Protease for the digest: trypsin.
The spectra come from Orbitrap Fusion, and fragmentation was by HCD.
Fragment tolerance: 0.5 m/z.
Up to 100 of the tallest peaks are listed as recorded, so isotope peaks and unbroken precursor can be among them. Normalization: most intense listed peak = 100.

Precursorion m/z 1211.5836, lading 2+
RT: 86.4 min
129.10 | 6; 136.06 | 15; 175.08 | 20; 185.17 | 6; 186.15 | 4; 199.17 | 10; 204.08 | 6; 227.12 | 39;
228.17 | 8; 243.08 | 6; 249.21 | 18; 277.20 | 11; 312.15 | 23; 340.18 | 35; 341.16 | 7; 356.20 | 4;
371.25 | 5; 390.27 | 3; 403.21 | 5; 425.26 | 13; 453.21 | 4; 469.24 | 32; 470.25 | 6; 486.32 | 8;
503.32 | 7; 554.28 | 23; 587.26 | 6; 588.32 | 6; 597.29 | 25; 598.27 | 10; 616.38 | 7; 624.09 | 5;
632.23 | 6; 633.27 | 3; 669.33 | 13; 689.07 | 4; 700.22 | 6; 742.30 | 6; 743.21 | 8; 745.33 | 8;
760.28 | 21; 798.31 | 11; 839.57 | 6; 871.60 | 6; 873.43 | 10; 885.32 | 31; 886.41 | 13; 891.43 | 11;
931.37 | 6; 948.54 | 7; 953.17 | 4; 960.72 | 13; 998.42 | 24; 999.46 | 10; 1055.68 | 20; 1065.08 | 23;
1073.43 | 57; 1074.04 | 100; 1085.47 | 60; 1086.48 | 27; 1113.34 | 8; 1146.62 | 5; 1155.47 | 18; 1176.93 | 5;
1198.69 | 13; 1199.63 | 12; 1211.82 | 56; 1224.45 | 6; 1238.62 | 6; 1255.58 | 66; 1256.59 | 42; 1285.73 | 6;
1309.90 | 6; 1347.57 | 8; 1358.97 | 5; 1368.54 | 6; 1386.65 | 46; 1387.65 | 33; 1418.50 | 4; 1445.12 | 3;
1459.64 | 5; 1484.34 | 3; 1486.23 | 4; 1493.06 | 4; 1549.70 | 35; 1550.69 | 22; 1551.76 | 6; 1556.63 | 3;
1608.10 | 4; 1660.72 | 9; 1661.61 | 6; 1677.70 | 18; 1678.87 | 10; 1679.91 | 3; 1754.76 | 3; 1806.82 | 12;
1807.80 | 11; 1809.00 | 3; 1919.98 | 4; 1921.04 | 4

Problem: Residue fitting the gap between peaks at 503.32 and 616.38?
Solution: The gap equals 113.06 and corresponds to leucine or isoleucine (L/I), which has a residue mass of 113.08.

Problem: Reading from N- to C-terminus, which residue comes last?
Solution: Arginine (R).

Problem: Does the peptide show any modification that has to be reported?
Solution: None to report.

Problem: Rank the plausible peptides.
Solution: LYPELEQYMGLSLSEDEIHR
Confidence: 0.99

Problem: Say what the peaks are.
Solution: 136.06: imm Y | 175.08: y_1 | 249.21: a_2 | 277.20: b_2 | 312.15: y_2 | 356.20: b_3-H2O | 425.26: y_3 | 503.32: b_4 | 554.28: y_4 | 588.32: a_5 | 616.38: b_5 | 669.33: y_5 | 745.33: b_6 | 798.31: y_6 | 839.57: y_14(2+) | 873.43: b_7 | 885.32: y_7 | 886.41: y_7 iso1 | 960.72: y_16(2+) | 998.42: y_8 | 999.46: y_8 iso1 | 1073.43: y_18(2+) | 1085.47: y_9 | 1086.48: y_9 iso1 | 1155.47: y_19(2+) | 1198.69: y_10 | 1199.63: y_10 iso1 | 1224.45: b_10 | 1238.62: y_11-NH3 | 1255.58: y_11 | 1256.59: y_11 iso1 | 1368.54: y_12-H2O | 1386.65: y_12 | 1387.65: y_12 iso1 | 1549.70: y_13 | 1550.69: y_13 iso1 | 1660.72: y_14-NH3 | 1661.61: y_14-NH3 iso1 | 1677.70: y_14 | 1678.87: y_14 iso1 | 1806.82: y_15 | 1807.80: y_15 iso1 | 1919.98: y_16 | 1921.04: y_16 iso1

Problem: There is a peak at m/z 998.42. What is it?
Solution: The peak at m/z 998.42 is assigned to y_8, which represents the last 8 residues (LSEDEIHR), charge 1+.